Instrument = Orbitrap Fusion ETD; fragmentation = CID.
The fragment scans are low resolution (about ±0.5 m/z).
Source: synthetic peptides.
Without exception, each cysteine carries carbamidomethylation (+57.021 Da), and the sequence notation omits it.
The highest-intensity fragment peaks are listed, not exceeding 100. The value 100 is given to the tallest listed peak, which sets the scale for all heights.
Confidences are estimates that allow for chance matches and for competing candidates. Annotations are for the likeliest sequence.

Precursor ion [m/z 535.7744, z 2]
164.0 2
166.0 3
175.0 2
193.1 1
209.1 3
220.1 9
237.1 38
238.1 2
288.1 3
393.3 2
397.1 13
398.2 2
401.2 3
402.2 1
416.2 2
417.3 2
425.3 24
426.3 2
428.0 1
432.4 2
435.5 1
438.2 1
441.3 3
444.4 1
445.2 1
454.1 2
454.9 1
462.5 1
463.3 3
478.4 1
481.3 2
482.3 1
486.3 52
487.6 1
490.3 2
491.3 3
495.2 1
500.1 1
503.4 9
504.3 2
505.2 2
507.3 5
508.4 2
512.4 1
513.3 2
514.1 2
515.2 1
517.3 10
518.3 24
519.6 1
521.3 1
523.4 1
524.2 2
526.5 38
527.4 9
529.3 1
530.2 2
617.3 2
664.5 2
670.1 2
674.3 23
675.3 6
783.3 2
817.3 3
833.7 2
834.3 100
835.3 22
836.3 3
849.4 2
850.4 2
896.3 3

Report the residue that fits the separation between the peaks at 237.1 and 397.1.
A difference of 160.0 is observed; it matches cysteine (C) with carbamidomethylation, residue mass 160.0.

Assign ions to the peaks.
288.1: y2; 401.2: y3; 617.3: y5; 674.3: y6; 834.3: y7; 486.3: y8(2+); 237.1: b2; 397.1: b3; 454.1: b4; 896.3: b8; 817.3: y7-17; 220.1: b2-17; 209.1: a2; 526.5: parent-18(2+); 398.2: b3 13C; 402.2: y3 13C; 675.3: y6 13C; 835.3: y7 13C

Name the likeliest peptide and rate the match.
VHCGSEILR (near certain, 99%)

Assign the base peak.
Assignment for m/z 834.3: y7, i.e. the last 7 residues (CGSEILR), charge 1+.

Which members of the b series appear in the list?
b2, b3, b4 and b8.